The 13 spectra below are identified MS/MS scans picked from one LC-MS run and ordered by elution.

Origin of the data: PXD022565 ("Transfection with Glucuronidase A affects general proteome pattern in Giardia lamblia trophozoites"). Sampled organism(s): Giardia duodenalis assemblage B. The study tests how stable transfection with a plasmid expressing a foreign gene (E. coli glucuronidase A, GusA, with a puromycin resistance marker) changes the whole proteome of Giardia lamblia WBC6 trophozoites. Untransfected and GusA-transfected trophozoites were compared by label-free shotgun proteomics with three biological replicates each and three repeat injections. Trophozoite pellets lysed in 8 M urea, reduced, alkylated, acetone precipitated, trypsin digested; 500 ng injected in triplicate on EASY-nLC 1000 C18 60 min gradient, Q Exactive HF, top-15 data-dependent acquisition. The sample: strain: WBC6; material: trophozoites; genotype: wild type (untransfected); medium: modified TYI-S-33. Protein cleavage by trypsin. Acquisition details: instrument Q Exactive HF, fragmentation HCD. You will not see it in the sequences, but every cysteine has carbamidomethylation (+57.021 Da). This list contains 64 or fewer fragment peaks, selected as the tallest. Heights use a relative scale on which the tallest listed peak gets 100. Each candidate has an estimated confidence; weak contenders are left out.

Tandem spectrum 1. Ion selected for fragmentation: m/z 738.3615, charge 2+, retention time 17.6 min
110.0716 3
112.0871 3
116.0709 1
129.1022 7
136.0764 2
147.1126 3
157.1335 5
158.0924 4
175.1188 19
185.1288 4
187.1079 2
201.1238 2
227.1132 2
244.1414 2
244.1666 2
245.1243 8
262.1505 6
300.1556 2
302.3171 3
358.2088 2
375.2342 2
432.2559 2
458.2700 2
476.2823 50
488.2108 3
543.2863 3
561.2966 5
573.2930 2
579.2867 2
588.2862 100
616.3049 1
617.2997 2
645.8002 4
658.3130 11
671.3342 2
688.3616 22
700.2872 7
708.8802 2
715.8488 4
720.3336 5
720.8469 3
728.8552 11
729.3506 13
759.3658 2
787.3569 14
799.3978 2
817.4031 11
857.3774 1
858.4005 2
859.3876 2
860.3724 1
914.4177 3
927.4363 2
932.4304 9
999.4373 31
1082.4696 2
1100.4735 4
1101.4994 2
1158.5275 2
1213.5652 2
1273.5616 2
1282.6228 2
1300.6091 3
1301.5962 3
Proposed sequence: LADSRDEPDTLSR selected as M+1 [0.99]
Mods: none
Molecular formula: C59H99N19O25
Taxon: Giardia duodenalis
Peak labels: 175.1188 y1 +R; 262.1505 y2 +S; 375.2342 y3 +L; 476.2823 y4 +T; 688.3616 y6 +PD; 817.4031 y7 +E; 932.4304 y8 +D; 588.2862 y10++ +SR; 645.8002 y11++ +D; 185.1288 b2 +LA; 300.1556 b3 +D; 543.2863 b5 +SR; 658.3130 b6 +D; 787.3569 b7 +E; 999.4373 b9 +PD; 1213.5652 b11 +TL; 1300.6091 b12 +S; 158.0924 y1-NH3; 244.1414 y2-H2O; 245.1243 y2-NH3; 358.2088 y3-NH3; 458.2700 y4-H2O; 573.2930 y5-H2O; 671.3342 y6-NH3; 799.3978 y7-H2O; 914.4177 y8-H2O; 1158.5275 y10-NH3; 1273.5616 y11-NH3; 1082.4696 b10-H2O; 157.1335 a2; 759.3658 a7; 728.8552 precursor-H2O++; 729.3506 precursor-NH3++; 201.1238 int. LS; 488.2108 int. SRDE; 112.0871 immonium R-NH3

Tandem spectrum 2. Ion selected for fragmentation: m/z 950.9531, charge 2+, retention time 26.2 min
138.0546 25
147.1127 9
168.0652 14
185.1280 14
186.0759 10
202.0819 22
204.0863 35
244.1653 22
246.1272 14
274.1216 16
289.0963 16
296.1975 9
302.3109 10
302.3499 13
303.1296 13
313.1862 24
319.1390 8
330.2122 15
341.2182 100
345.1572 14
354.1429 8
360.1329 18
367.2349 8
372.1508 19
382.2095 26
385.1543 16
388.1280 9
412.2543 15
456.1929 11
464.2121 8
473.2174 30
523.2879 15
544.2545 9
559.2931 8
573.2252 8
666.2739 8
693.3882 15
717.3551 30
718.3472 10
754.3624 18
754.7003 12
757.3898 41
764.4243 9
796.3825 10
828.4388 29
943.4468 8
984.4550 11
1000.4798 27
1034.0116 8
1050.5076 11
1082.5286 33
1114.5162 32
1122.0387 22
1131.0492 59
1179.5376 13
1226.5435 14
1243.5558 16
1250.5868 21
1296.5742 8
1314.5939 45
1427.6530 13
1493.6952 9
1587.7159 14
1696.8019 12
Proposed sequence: IAQCIAENGDAPTM(+15.99)APPK selected as M+1 [0.99]
Mods: oxidation on M14
Molecular formula: C79H130N22O28S2
Peak labels: 147.1127 y1 +K; 244.1653 y2 +P; 341.2182 y3 +P; 412.2543 y4 +A; 559.2931 y5 +M(+15.99); 757.3898 y7 +PT; 943.4468 y9 +DA; 1000.4798 y10 +G; 1114.5162 y11 +N; 1243.5558 y12 +E; 1314.5939 y13 +A; 1587.7159 y15 +CI; 185.1280 b2 +IA; 313.1862 b3 +Q; 473.2174 b4 +C; 693.3882 y7-CH4SO; 764.4243 y8-CH4SO; 1226.5435 y12-NH3; 456.1929 b4-NH3; 345.1572 int. CIA; 360.1329 int. AQC; 372.1508 int. AENG

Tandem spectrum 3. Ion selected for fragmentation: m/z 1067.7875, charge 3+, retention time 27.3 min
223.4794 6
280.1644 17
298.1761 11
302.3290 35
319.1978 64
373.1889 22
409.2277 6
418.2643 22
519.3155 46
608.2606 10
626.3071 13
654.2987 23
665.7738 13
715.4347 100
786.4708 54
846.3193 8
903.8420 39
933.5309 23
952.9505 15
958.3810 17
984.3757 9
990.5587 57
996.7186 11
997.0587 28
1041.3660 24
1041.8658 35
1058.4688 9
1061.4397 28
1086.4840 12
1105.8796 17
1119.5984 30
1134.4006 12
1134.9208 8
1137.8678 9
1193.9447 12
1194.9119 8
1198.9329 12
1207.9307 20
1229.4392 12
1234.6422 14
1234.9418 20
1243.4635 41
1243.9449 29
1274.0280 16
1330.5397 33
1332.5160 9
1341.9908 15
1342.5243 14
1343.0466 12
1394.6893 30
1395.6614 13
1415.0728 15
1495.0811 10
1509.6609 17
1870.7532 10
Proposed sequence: IVCSGHGSCKEDGSGCDCDEGFAPVTVTAK selected as M+1 [0.99]
Mods: only the fixed ones
Molecular formula: C128H202N38O50S4
Peak labels: 319.1978 y3 +TAK; 418.2643 y4 +V; 519.3155 y5 +T; 715.4347 y7 +PV; 786.4708 y8 +A; 933.5309 y9 +F; 990.5587 y10 +G; 1119.5984 y11 +E; 1234.6422 y12 +D; 1394.6893 y13 +C; 1509.6609 y14 +D; 1274.0280 y24++; 373.1889 b3 +IVC; 654.2987 b6 +SGH; 958.3810 b9 +GSC; 1086.4840 b10 +K; 608.2606 b11++ +E; 1330.5397 b12 +D; 665.7738 b12++; 846.3193 b16++; 903.8420 b17++ +D; 1041.3660 b19++ +CD; 1105.8796 b20++ +E; 1134.4006 b21++ +G; 1207.9307 b22++ +F; 1243.4635 b23++ +A; 1198.9329 b22-H2O++; 1234.9418 b23-NH3++; 1332.5160 b25-H2O++; 626.3071 a6; 1061.4397 precursor-H2O+++; 280.1644 int. PVT-H2O; 298.1761 int. PVT; 1041.8658 b19++ 13C

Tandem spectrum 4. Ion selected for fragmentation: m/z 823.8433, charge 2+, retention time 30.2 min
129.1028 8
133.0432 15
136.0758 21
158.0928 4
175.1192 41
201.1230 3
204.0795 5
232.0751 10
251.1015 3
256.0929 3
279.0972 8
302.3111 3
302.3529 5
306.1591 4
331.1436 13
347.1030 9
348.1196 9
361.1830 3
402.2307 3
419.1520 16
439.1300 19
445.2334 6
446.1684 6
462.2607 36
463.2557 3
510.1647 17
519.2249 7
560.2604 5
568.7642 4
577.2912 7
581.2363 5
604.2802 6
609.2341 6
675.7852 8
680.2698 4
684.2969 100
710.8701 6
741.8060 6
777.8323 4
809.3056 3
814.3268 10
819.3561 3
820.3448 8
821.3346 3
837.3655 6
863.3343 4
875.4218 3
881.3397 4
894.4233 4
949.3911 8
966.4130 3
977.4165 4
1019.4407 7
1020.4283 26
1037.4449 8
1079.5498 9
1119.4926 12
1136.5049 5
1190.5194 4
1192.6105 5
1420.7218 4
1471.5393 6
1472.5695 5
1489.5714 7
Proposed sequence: YDCAVAEMEDMRR selected as M+1 [0.99]
Mods: only the fixed ones
Molecular formula: C65H104N20O24S3
Peak labels: 175.1192 y1 +R; 462.2607 y3 +MR; 577.2912 y4 +D; 837.3655 y6 +ME; 966.4130 y7 +E; 1037.4449 y8 +A; 519.2249 y8++; 1136.5049 y9 +V; 568.7642 y9++; 604.2802 y10++ +A; 684.2969 y11++ +C; 741.8060 y12++ +D; 279.0972 b2 +YD; 439.1300 b3 +C; 510.1647 b4 +A; 609.2341 b5 +V; 680.2698 b6 +A; 809.3056 b7 +E; 1471.5393 b12; 158.0928 y1-NH3; 445.2334 y3-NH3; 560.2604 y4-NH3; 819.3561 y6-H2O; 820.3448 y6-NH3; 949.3911 y7-NH3; 1019.4407 y8-H2O; 1020.4283 y8-NH3; 1119.4926 y9-NH3; 1190.5194 y10-NH3; 675.7852 y11-NH3++; 251.1015 a2; 581.2363 a5; 814.3268 precursor-H2O++; 204.0795 int. CA-CO; 232.0751 int. CA; 331.1436 int. CAV; 347.1030 int. DCA; 446.1684 int. DCAV; 133.0432 immonium C(cam); 136.0758 immonium Y

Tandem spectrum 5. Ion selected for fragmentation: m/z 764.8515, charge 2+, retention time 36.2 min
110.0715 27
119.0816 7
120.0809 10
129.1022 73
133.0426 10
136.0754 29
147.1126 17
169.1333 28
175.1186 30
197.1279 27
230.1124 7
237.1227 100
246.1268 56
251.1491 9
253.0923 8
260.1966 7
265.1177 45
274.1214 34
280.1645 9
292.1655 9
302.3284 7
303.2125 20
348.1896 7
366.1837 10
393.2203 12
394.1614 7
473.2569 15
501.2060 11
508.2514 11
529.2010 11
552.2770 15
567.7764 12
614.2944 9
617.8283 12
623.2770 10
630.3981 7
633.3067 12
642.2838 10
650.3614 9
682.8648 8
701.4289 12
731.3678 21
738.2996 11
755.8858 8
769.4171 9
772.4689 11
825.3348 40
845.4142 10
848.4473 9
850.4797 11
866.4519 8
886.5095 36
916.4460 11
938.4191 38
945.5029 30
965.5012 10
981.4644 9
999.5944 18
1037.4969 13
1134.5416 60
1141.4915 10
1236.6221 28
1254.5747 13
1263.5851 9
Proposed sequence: TYEPVLSDDDFAR selected as M+1 [0.99]
Mods: none
Molecular formula: C67H98N16O25
Taxon: Giardia duodenalis
Peak labels: 175.1186 y1 +R; 393.2203 y3 +FA; 508.2514 y4 +D; 623.2770 y5 +D; 738.2996 y6 +D; 825.3348 y7 +S; 938.4191 y8 +L; 1037.4969 y9 +V; 1134.5416 y10 +P; 567.7764 y10++; 1263.5851 y11 +E; 265.1177 b2 +TY; 394.1614 b3 +E; 237.1227 a2; 120.0809 immonium F; 136.0754 immonium Y

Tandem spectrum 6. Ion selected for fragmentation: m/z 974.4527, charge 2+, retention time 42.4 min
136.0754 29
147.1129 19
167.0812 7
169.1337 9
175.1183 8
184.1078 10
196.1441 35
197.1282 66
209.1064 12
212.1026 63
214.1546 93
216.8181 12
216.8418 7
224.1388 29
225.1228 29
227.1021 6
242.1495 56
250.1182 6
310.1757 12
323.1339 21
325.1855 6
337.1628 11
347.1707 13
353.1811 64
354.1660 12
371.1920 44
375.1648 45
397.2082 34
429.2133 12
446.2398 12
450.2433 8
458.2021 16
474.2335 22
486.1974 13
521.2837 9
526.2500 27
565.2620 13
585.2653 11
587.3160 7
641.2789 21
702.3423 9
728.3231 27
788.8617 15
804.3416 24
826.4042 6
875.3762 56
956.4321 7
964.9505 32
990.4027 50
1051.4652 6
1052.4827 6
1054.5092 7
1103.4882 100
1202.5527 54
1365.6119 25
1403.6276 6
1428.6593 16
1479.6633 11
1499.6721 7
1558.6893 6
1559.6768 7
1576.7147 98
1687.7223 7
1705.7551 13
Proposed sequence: QIEPNYVLDAYDESYK selected as M+1 [0.99]
Mods: none
Molecular formula: C88H127N19O31
Taxon: Giardia duodenalis
Peak labels: 147.1129 y1 +K; 310.1757 y2 +Y; 397.2082 y3 +S; 526.2500 y4 +E; 641.2789 y5 +D; 804.3416 y6 +Y; 875.3762 y7 +A; 990.4027 y8 +D; 1103.4882 y9 +L; 1202.5527 y10 +V; 1365.6119 y11 +Y; 1479.6633 y12 +N; 1576.7147 y13 +P; 788.8617 y13++; 1705.7551 y14 +E; 242.1495 b2 +QI; 371.1920 b3 +E; 1559.6768 y13-NH3; 224.1388 b2-H2O; 225.1228 b2-NH3; 353.1811 b3-H2O; 354.1660 b3-NH3; 565.2620 b5-NH3; 728.3231 b6-NH3; 826.4042 b7-H2O; 1054.5092 b9-H2O; 214.1546 a2; 964.9505 precursor-H2O++; 184.1078 int. PN-CO; 212.1026 int. PN; 227.1021 int. EP; 375.1648 int. PNY; 474.2335 int. PNYV; 587.3160 int. PNYVL; 702.3423 int. PNYVLD; 136.0754 immonium Y

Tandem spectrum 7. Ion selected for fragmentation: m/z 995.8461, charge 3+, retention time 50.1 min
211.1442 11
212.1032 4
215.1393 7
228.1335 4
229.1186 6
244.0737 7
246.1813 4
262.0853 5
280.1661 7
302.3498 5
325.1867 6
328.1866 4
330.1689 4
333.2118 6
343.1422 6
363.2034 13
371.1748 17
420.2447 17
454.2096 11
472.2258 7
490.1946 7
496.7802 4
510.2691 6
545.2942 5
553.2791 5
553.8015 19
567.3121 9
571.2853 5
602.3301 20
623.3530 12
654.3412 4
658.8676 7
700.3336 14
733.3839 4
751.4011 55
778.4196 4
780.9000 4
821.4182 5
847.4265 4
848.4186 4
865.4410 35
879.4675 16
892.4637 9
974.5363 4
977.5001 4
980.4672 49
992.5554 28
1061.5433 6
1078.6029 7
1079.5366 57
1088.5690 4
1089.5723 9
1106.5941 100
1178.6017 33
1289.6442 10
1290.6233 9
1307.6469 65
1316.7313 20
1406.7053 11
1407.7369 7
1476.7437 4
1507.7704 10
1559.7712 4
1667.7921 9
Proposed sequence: TIASHIQQLNPLCTVEVVDNPSFSSVK selected as M+2 [0.99]
Mods: only the fixed ones
Molecular formula: C130H211N35O43S
Peak labels: 246.1813 y2 +VK; 333.2118 y3 +S; 420.2447 y4 +S; 567.3121 y5 +F; 654.3412 y6 +S; 865.4410 y8 +NP; 980.4672 y9 +D; 1079.5366 y10 +V; 1178.6017 y11 +V; 1307.6469 y12 +E; 1406.7053 y13 +V; 1507.7704 y14 +T; 1667.7921 y15 +C; 215.1393 b2 +TI; 510.2691 b5 +ASH; 623.3530 b6 +I; 751.4011 b7 +Q; 879.4675 b8 +Q; 992.5554 b9 +L; 496.7802 b9++; 1106.5941 b10 +N; 553.8015 b10++; 602.3301 b11++ +P; 1316.7313 b12 +L; 658.8676 b12++; 1476.7437 b13 +C; 733.3839 y7-H2O; 847.4265 y8-H2O; 848.4186 y8-NH3; 1289.6442 y12-H2O; 1290.6233 y12-NH3; 974.5363 b9-H2O; 1089.5723 b10-NH3; 545.2942 b10-NH3++; 780.9000 b14-NH3++; 1078.6029 a10; 211.1442 int. PL; 212.1032 int. NP; 228.1335 int. LN; 229.1186 int. VE; 244.0737 int. CT-H2O; 262.0853 int. CT; 325.1867 int. LNP; 328.1866 int. VEV; 371.1748 int. PLC; 472.2258 int. PLCT; 490.1946 int. CTVE; 700.3336 int. PLCTVE

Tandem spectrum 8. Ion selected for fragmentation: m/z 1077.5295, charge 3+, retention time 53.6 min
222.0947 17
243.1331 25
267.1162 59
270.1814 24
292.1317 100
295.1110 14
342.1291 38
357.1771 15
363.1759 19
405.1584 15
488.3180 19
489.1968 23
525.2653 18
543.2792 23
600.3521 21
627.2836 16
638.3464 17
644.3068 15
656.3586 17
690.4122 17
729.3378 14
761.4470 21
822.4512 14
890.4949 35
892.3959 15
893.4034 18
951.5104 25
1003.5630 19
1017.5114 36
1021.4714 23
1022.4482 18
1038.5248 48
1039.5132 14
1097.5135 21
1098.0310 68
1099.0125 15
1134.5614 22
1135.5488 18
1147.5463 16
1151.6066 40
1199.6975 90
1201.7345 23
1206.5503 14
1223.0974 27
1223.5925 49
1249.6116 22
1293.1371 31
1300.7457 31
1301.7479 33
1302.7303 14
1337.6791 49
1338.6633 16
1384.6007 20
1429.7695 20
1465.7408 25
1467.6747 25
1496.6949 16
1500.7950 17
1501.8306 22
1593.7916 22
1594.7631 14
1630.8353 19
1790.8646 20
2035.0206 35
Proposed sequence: GVIENMSGFVCPFCEAETPVIEATTGGVKK selected as M+3 [0.90]
Mods: only the fixed ones
Molecular formula: C140H223N35O46S3
Peak labels: 488.3180 y5; 690.4122 y7 +TT; 761.4470 y8 +A; 890.4949 y9 +E; 1199.6975 y12 +PVI; 600.3521 y12++; 1300.7457 y13 +T; 1017.5114 y19++; 270.1814 b3 +GVI; 644.3068 b6 +ENM; 627.2836 b6-NH3; 357.1771 int. IEN; 405.1584 int. CPF; 1301.7479 y13 13C

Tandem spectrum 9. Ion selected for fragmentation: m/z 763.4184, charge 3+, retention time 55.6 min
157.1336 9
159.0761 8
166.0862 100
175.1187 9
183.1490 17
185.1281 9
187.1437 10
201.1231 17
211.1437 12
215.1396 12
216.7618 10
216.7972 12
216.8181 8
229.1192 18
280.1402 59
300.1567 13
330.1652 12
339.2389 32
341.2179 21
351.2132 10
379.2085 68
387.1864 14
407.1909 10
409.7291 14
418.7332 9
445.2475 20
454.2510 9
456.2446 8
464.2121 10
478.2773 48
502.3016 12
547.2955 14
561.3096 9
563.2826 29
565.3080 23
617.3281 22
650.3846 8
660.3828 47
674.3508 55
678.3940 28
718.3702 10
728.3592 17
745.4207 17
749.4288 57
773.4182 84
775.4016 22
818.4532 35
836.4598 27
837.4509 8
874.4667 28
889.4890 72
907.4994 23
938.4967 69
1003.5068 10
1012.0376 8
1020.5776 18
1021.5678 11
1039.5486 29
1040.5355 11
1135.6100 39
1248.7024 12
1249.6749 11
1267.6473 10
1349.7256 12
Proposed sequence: AAHVVSIASAIDITPLKYDGVF selected as M+1 [0.99]
Mods: none
Molecular formula: C106H167N25O31
Peak labels: 166.0862 y1 +F; 728.3592 y6; 938.4967 y8 +PL; 1039.5486 y9 +T; 1267.6473 y11 +DI; 280.1402 b3 +AAH; 379.2085 b4 +V; 478.2773 b5 +V; 565.3080 b6 +S; 678.3940 b7 +I; 749.4288 b8 +A; 836.4598 b9 +S; 418.7332 b9++; 907.4994 b10 +A; 454.2510 b10++; 1020.5776 b11 +I; 1135.6100 b12 +D; 1248.7024 b13 +I; 1349.7256 b14 +T; 1012.0376 b20++; 547.2955 b6-H2O; 660.3828 b7-H2O; 818.4532 b9-H2O; 409.7291 b9-H2O++; 889.4890 b10-H2O; 445.2475 b10-H2O++; 351.2132 a4; 157.1336 int. IA-CO; 159.0761 int. AS; 183.1490 int. PL-CO; 185.1281 int. IA; 187.1437 int. IT-CO; 201.1231 int. SI; 211.1437 int. PL; 215.1396 int. IT; 229.1192 int. ID; 300.1567 int. AID; 330.1652 int. DIT; 339.2389 int. PLK; 387.1864 int. SAID; 407.1909 int. KYD; 464.2121 int. KYDG; 502.3016 int. PLKY; 617.3281 int. PLKYD; 674.3508 int. PLKYDG

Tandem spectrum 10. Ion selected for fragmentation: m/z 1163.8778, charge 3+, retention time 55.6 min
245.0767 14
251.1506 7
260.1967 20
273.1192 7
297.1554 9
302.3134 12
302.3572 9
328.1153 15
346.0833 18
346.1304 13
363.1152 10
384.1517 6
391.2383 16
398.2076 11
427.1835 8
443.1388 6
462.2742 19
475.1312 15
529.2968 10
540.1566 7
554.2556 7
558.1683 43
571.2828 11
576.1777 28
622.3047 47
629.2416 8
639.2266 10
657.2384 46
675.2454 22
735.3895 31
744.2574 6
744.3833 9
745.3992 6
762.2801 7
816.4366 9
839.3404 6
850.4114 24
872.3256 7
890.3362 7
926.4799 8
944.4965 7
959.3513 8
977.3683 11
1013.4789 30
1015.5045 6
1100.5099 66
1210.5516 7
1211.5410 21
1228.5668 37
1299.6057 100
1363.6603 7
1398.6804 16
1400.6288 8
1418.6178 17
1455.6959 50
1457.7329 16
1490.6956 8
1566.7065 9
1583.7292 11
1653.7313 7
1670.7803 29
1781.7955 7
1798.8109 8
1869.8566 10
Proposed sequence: DDDETVSQSLTNLSLAQSQGVAQSYDICAMIK selected as M+2 [0.95]
Mods: only the fixed ones
Molecular formula: C144H235N39O57S2
Peak labels: 260.1967 y2 +IK; 391.2383 y3 +M; 462.2742 y4 +A; 622.3047 y5 +C; 735.3895 y6 +I; 850.4114 y7 +D; 1013.4789 y8 +Y; 1100.5099 y9 +S; 1228.5668 y10 +Q; 1299.6057 y11 +A; 1398.6804 y12 +V; 1455.6959 y13 +G; 1670.7803 y15 +SQ; 346.0833 b3 +DDD; 475.1312 b4 +E; 576.1777 b5 +T; 675.2454 b6 +V; 762.2801 b7 +S; 890.3362 b8 +Q; 977.3683 b9 +S; 1418.6178 b13; 1210.5516 y10-H2O; 1211.5410 y10-NH3; 558.1683 b5-H2O; 657.2384 b6-H2O; 872.3256 b8-H2O; 959.3513 b9-H2O; 1400.6288 b13-H2O; 245.0767 int. DE; 273.1192 int. SQG; 363.1152 int. CAM

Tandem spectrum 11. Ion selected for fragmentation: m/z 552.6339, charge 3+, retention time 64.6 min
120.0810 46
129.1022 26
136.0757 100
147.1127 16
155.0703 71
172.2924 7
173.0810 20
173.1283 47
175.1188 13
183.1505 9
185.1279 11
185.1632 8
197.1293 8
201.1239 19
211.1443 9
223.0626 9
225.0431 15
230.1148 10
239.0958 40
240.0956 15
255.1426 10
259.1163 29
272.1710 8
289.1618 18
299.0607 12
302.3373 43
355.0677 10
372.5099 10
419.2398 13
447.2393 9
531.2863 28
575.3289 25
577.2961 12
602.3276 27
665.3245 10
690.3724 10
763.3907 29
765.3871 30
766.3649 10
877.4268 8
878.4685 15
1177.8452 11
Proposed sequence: SLSGFTALLYAIENR selected as M+1 [0.99]
Mods: none
Molecular formula: C75H119N19O23
Taxon: Giardia duodenalis
Peak labels: 175.1188 y1 +R; 289.1618 y2 +N; 531.2863 y4 +IE; 602.3276 y5 +A; 765.3871 y6 +Y; 878.4685 y7 +L; 201.1239 b2 +SL; 173.1283 a2; 120.0810 immonium F; 136.0757 immonium Y

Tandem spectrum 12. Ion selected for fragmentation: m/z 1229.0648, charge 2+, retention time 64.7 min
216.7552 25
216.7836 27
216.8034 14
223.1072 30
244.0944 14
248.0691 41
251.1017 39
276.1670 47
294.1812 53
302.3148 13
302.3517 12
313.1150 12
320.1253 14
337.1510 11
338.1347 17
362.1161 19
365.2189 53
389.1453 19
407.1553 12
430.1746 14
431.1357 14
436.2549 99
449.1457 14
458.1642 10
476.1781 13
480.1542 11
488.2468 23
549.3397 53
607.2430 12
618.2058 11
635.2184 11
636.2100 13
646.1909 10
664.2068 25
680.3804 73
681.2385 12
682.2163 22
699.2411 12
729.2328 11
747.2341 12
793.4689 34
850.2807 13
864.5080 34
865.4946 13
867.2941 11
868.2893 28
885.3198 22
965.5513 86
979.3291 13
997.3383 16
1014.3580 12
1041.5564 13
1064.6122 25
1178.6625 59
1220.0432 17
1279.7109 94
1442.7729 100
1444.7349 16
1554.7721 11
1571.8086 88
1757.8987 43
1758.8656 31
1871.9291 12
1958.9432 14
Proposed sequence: SYSCSNWEYTNVTALMIAAFK selected as M+1 [0.99]
Mods: only the fixed ones
Molecular formula: C110H162N26O34S2
Taxon: Giardia duodenalis
Peak labels: 294.1812 y2 +FK; 365.2189 y3 +A; 436.2549 y4 +A; 549.3397 y5 +I; 680.3804 y6 +M; 793.4689 y7 +L; 864.5080 y8 +A; 965.5513 y9 +T; 1064.6122 y10 +V; 1178.6625 y11 +N; 1279.7109 y12 +T; 1442.7729 y13 +Y; 1571.8086 y14 +E; 1757.8987 y15 +W; 1871.9291 y16 +N; 1958.9432 y17 +S; 251.1017 b2 +SY; 338.1347 b3 +S; 699.2411 b6 +CSN; 885.3198 b7 +W; 1014.3580 b8 +E; 1554.7721 y14-NH3; 320.1253 b3-H2O; 480.1542 b4-H2O; 681.2385 b6-H2O; 682.2163 b6-NH3; 868.2893 b7-NH3; 997.3383 b8-NH3; 223.1072 a2; 1220.0432 precursor-NH3++; 248.0691 int. SC; 362.1161 int. CSN; 430.1746 int. NWE; 449.1457 int. SCSN

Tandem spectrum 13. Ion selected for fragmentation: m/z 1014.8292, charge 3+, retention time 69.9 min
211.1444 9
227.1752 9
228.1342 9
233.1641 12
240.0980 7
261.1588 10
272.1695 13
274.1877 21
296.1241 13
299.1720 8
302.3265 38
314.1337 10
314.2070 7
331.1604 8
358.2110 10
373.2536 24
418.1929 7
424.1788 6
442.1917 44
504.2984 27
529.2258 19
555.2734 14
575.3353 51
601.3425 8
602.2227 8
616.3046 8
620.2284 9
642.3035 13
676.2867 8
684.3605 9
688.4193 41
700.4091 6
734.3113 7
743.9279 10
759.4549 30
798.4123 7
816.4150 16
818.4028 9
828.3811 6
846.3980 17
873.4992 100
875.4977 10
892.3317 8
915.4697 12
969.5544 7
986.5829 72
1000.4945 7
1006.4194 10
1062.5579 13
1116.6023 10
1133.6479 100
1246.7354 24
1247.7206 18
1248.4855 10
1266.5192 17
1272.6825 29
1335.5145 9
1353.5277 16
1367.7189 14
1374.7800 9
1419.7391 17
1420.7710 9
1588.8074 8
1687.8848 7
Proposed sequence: LISSCDGLCMESPSEQLFLNALAMVVR selected as M+2 [0.99]
Mods: only the fixed ones
Molecular formula: C129H214N34O42S4
Peak labels: 274.1877 y2 +VR; 373.2536 y3 +V; 504.2984 y4 +M; 575.3353 y5 +A; 688.4193 y6 +L; 759.4549 y7 +A; 873.4992 y8 +N; 986.5829 y9 +L; 1133.6479 y10 +F; 1246.7354 y11 +L; 1374.7800 y12 +Q; 227.1752 b2 +LI; 314.2070 b3 +S; 676.2867 b6 +SCD; 846.3980 b8 +GL; 1006.4194 b9 +C; 1266.5192 b11 +ME; 1353.5277 b12 +S; 969.5544 y9-NH3; 828.3811 b8-H2O; 1248.4855 b11-H2O; 818.4028 a8; 228.1342 int. LN; 233.1641 int. LF-CO; 261.1588 int. LF; 296.1241 int. ESP-H2O; 299.1720 int. LNA; 314.1337 int. ESP; 442.1917 int. PSEQ; 555.2734 int. PSEQL